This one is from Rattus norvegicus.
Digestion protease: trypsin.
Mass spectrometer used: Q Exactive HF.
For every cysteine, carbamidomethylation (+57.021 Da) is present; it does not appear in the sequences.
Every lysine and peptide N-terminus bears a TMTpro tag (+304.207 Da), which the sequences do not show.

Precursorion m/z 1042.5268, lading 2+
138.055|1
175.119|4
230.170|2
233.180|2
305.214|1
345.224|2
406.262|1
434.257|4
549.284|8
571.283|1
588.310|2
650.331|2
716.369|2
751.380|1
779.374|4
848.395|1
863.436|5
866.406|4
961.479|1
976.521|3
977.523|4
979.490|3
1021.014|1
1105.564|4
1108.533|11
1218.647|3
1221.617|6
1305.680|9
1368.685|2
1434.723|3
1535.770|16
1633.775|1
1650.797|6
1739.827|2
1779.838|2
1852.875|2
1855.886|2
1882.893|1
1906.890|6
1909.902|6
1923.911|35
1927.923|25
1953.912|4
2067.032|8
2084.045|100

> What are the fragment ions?
175.119 y1 +R, 345.224 y3 +VA, 588.310 y5 +NE, 716.369 y6 +Q, 863.436 y7 +F, 976.521 y8 +I, 1105.564 y9 +E, 1218.647 y10 +L, 1305.680 y11 +S, 1434.723 y12 +E, 1535.770 y13 +T, 1650.797 y14 +D, 434.257 b1 +E, 549.284 b2 +D, 650.331 b3 +T, 779.374 b4 +E, 866.406 b5 +S, 979.490 b6 +L, 1108.533 b7 +E, 1221.617 b8 +I, 1368.685 b9 +F, 1739.827 b12 +QNE, 571.283 y5-NH3, 1633.775 y14-NH3, 848.395 b5-H2O, 961.479 b6-H2O, 406.262 a1, 751.380 a4, 2084.045 precursor, 305.214 intact tag, 977.523 y8 iso1

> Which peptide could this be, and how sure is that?
EDTESLEIFQNEVAR, 0.99

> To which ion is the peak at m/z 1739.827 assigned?
That peak, m/z 1739.827, is b12: the first 12 residues (EDTESLEIFQNE), charge 1+.

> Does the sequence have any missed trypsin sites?
The peptide contains none.

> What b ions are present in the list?
b1, b2, b3, b4, b5, b6, b7, b8, b9 and b12.